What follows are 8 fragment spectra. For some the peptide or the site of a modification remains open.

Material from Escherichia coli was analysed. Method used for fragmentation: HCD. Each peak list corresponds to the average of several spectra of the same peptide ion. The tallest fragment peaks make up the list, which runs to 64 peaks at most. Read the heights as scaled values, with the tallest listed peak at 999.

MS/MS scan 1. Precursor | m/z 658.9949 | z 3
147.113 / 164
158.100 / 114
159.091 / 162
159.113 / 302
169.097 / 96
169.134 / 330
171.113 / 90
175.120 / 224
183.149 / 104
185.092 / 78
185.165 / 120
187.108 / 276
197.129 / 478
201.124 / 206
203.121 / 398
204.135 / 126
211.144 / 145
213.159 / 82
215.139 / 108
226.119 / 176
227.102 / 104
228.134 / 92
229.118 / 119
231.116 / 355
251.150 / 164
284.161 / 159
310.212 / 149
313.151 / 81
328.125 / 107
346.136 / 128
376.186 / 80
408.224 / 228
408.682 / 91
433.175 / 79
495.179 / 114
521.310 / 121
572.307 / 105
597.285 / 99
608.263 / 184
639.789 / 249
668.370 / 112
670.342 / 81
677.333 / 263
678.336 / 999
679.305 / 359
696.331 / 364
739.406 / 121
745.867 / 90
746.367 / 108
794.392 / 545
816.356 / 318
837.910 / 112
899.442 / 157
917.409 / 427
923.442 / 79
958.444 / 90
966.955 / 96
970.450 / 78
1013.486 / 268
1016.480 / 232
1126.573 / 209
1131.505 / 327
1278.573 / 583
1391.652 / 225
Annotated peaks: 159.113 -> a2+ | 169.097 -> b2-H2O+ | 175.120 -> y1+ | 187.108 -> b2+ | 226.119 -> b3-H2O+ | 677.333 -> b13++ | 1016.480 -> b10+
Call: VSGNSPVIFDVTHALQC(diox)R
Confidence: weak
Competing matches: PIVEVTDADVDGM(ox)LDTLR (very weak)
More than one peptide fits the precursor and some of the fragments.

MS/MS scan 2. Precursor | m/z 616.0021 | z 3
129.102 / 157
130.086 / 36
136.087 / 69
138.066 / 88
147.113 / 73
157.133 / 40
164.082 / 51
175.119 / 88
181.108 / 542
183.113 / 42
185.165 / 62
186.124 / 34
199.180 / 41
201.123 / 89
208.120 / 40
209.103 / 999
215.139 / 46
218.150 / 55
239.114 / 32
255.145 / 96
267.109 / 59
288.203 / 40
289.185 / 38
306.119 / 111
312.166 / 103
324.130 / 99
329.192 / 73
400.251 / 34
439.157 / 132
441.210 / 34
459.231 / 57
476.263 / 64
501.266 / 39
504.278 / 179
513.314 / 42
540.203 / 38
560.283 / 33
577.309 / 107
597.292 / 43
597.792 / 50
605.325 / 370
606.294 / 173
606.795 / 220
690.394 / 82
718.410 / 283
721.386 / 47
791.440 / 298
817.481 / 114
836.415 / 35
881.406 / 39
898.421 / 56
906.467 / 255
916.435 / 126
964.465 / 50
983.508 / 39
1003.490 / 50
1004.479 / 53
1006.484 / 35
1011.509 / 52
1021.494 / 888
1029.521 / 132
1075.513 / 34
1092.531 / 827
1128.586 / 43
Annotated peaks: 129.102 -> y1-H2O+ | 130.086 -> y1-NH3+ | 147.113 -> y1+ | 201.123 -> y2-NH3+ | 218.150 -> y2+ | 289.185 -> y3+ | 504.278 -> y6+ | 605.325 -> y7+ | 718.410 -> y8+ | 817.481 -> y9+ | 898.421 -> b9-H2O+ | 916.435 -> b9+ | 1011.509 -> b10-H2O+ | 1029.521 -> b10+ | 1128.586 -> b11+
Call: (cam)-EVETKSAGGIVLTGSAAAK
Confidence: moderate
Competing matches: EVETK(cam)SAGGIVLTGSAAAK (very weak)
The site of the modification is ambiguous.
Protein match: Co-chaperonin GroES (groES, P0A6F9)

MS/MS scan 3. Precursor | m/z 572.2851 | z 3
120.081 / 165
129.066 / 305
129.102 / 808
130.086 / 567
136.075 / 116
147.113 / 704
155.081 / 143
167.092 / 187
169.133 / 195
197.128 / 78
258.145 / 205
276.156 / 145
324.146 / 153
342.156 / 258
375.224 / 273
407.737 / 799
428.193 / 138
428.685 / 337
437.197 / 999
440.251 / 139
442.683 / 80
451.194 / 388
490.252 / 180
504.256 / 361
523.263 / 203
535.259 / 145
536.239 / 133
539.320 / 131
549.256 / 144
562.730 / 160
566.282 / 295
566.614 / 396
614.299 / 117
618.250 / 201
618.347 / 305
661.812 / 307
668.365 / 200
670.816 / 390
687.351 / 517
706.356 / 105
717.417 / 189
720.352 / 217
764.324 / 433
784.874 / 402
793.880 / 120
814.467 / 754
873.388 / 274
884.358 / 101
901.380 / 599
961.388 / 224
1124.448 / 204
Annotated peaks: 120.081 -> imm F | 129.102 -> y1-H2O+ | 130.086 -> y1-NH3+ | 147.113 -> y1+ | 169.133 -> int. PV-CO | 197.128 -> int. PV | 258.145 -> y2-H2O+ | 276.156 -> y2+ | 324.146 -> b3-H2O+ | 342.156 -> b3+ | 375.224 -> y3+ | 407.737 -> y7++ | 440.251 -> int. PVKD | 442.683 -> b8-NH3++ | 451.194 -> b8++ | 490.252 -> y4+ | 504.256 -> y13+++ | 523.263 -> y14+++ | 536.239 -> b4+ | 539.320 -> int. PVKDV | 549.256 -> b10++ | 566.282 -> precursor-H2O+++ | 566.614 -> precursor-NH3+++ | 618.347 -> y5+ | 661.812 -> b12-H2O++ | 668.365 -> int. PVKDVE | 670.816 -> b12++ | 687.351 -> y12++ | 717.417 -> y6+ | 720.352 -> b13++ | 764.324 -> b7+ | 784.874 -> b14++ | 814.467 -> y7+ | 873.388 -> a8+ | 884.358 -> b8-NH3+ | 901.380 -> b8+
Call: FGHH(cam)GGNHPVKDVEK
Confidence: strong
Competing matches: FGHHGGNH(cam)PVKDVEK (very weak)
The site of the modification is ambiguous.
Mods: carbamidomethylation on H4
Chemical formula: C75H111N25O22
Explained intensity: 77%
Protein match: Carbamoyl phosphate synthase small chain (carA, P0A6F1)

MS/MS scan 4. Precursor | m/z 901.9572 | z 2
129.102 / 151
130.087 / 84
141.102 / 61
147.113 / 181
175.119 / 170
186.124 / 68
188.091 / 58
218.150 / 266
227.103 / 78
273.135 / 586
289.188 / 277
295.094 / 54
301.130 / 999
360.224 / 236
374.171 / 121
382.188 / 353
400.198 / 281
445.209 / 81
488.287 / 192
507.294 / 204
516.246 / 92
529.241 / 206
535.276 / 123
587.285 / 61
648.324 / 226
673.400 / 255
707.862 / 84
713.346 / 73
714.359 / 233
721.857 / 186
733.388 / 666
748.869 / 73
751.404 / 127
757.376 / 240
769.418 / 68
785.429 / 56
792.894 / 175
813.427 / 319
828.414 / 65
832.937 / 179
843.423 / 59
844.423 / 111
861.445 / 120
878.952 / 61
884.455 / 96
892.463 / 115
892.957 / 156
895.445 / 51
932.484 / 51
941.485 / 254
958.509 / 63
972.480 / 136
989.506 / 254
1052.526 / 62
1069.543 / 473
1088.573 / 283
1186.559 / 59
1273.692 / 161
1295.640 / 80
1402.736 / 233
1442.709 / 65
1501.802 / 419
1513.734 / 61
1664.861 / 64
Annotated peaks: 129.102 -> y1-H2O+ | 130.087 -> y1-NH3+ | 147.113 -> y1+ | 218.150 -> y2+ | 227.103 -> int. PE | 273.135 -> a2+ | 289.188 -> y3+ | 301.130 -> b2+ | 360.224 -> y4+ | 374.171 -> int. PEF | 382.188 -> b3-H2O+ | 400.198 -> b3+ | 445.209 -> int. PEFA | 507.294 -> y5+ | 516.246 -> int. PEFAA | 529.241 -> b4+ | 587.285 -> int. PEFAAA | 713.346 -> b11-H2O++ | 733.388 -> y7+ | 748.869 -> b12-H2O++ | 844.423 -> y8-NH3+ | 861.445 -> y8+ | 892.957 -> precursor-H2O++ | 972.480 -> y9-NH3+ | 989.506 -> y9+ | 1052.526 -> b8-H2O+ | 1088.573 -> y10+
Call: HYVEK(cm)VQQPEFAAAK
Confidence: very strong
Mods: carboxymethylation on K5
Chemical formula: C82H123N21O25
Explained intensity: 54%
Protein match: Isocitrate lyase (aceA, P0A9G6)

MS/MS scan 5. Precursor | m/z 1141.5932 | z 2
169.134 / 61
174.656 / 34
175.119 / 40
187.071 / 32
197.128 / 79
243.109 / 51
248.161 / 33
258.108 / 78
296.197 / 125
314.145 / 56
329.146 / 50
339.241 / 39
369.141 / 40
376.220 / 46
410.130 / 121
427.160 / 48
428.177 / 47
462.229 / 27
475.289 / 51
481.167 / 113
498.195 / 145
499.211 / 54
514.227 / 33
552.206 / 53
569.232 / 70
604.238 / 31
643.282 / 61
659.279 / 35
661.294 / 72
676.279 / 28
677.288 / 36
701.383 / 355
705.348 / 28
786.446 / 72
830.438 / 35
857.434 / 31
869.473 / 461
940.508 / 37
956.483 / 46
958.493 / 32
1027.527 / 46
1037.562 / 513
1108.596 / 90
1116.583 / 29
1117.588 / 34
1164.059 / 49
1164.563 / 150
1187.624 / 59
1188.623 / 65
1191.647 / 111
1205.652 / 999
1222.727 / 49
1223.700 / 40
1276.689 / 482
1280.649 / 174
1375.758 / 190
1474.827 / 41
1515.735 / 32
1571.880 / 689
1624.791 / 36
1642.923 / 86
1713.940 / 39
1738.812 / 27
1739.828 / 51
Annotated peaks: 169.134 -> int. PV-CO | 197.128 -> int. PV | 243.109 -> int. GQG | 248.161 -> y2+ | 296.197 -> int. PVV | 376.220 -> y3+ | 475.289 -> y4+ | 701.383 -> y6+ | 786.446 -> y16++ | 869.473 -> y8+ | 940.508 -> y9+ | 1037.562 -> y10+ | 1108.596 -> y11+ | 1188.623 -> y12-NH3+ | 1205.652 -> y12+ | 1276.689 -> y13+ | 1375.758 -> y14+ | 1474.827 -> y15+ | 1571.880 -> y16+ | 1642.923 -> y17+
Call: FGQGEVAPVVAPAPAPAPEVQTK, carrying a sodium ion in place of a proton (+21.982 Da) at an undetermined site
Confidence: very strong

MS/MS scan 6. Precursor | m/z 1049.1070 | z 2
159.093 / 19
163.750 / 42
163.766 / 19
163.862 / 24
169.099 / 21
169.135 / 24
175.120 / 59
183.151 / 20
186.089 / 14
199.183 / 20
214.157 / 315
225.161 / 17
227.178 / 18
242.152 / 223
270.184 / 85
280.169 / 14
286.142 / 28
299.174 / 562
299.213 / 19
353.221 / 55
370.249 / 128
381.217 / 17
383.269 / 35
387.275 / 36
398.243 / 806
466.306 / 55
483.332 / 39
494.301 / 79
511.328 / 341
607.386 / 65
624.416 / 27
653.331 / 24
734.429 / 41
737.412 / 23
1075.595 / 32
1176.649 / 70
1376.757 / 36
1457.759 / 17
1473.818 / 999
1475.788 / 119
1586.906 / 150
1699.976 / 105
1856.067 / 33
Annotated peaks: 175.120 -> y1+ | 199.183 -> int. LL-CO | 214.157 -> a2+ | 227.178 -> int. LL | 242.152 -> b2+ | 270.184 -> int. IGV | 299.174 -> b3+ | 370.249 -> y3-NH3+ | 383.269 -> int. IGVL | 387.275 -> y3+ | 398.243 -> b4+ | 483.332 -> a5+ | 511.328 -> b5+ | 624.416 -> b6+ | 734.429 -> y6+ | 737.412 -> y13++ | 1075.595 -> y9+ | 1176.649 -> y10+ | 1376.757 -> y12+ | 1473.818 -> y13+ | 1586.906 -> y14+ | 1699.976 -> y15+ | 1856.067 -> y17+
Call: (cam)-AIGVLLPSLTNQVFAEVLR
Confidence: very strong
Mods: carbamidomethylation on the N-terminus
Chemical formula: C96H161N25O27
Explained intensity: 86%
Protein match: HTH-type transcriptional regulator GntR (gntR, P0ACP5)

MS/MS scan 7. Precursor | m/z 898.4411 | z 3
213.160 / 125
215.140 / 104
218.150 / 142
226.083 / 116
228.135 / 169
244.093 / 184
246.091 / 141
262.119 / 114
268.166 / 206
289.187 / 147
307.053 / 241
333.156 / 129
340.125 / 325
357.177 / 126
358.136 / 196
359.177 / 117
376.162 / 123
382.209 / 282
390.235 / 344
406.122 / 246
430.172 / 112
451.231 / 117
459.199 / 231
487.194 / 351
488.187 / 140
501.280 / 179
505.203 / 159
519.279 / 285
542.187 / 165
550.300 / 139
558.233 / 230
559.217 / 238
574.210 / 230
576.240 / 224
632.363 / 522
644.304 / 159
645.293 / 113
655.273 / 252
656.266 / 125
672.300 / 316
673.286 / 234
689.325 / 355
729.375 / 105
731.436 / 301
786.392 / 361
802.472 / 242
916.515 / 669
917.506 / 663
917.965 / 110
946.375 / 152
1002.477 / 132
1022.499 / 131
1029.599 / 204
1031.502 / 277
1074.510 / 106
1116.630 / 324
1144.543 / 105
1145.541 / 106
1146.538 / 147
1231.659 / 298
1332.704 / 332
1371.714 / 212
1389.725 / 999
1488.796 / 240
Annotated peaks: 213.160 -> int. VL | 218.150 -> y2+ | 226.083 -> b2-H2O+ | 228.135 -> int. IN | 244.093 -> b2+ | 262.119 -> int. NF | 268.166 -> int. PAV | 289.187 -> y3+ | 333.156 -> int. NFA | 340.125 -> b3-H2O+ | 358.136 -> b3+ | 376.162 -> int. NNF | 382.209 -> int. PAVN | 390.235 -> y4+ | 487.194 -> b4-H2O+ | 505.203 -> b4+ | 519.279 -> y5+ | 550.300 -> y11-NH3++ | 558.233 -> b5-H2O+ | 559.217 -> b5-NH3+ | 576.240 -> b5+ | 632.363 -> y6+ | 672.300 -> b6-NH3+ | 689.325 -> b6+ | 731.436 -> y7+ | 802.472 -> y8+ | 916.515 -> y9+ | 917.506 -> y9+ isotope | 1029.599 -> y10+ | 1116.630 -> y11+ | 1231.659 -> y12+ | 1332.704 -> y13+ | 1371.714 -> y14-H2O+ | 1389.725 -> y14+ | 1488.796 -> y15+
Call: ENNFALPAVNC(diox)VGTDSINAVLETAAK
Confidence: very strong
Mods: dioxidation on C11
Chemical formula: C114H185N31O42S
Explained intensity: 68%
Protein match: Fructose-bisphosphate aldolase class 2 (fbaA, P0AB71)

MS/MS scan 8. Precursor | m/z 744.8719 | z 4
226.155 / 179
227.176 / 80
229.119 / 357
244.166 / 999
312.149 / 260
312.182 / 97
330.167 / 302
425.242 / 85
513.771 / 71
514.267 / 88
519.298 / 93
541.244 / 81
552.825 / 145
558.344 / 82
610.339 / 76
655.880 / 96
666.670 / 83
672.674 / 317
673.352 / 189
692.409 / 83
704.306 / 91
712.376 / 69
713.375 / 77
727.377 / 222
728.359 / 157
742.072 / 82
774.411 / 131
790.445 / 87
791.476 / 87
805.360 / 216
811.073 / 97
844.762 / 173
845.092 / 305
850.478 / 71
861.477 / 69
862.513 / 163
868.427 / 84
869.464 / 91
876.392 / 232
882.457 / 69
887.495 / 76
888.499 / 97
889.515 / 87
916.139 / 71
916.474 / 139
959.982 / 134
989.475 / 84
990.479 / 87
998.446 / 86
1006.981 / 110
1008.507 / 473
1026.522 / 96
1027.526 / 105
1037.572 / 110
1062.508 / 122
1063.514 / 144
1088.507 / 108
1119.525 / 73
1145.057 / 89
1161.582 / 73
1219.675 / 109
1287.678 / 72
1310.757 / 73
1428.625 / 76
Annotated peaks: 226.155 -> y2-H2O+ | 229.119 -> b2+ | 244.166 -> y2+ | 330.167 -> b3+ | 425.242 -> b4-H2O+ | 791.476 -> y7+ | 862.513 -> y8+
Call: DITLTSTC(cm)EHHFVTIDGK(cm)ATVAYIPK
Confidence: weak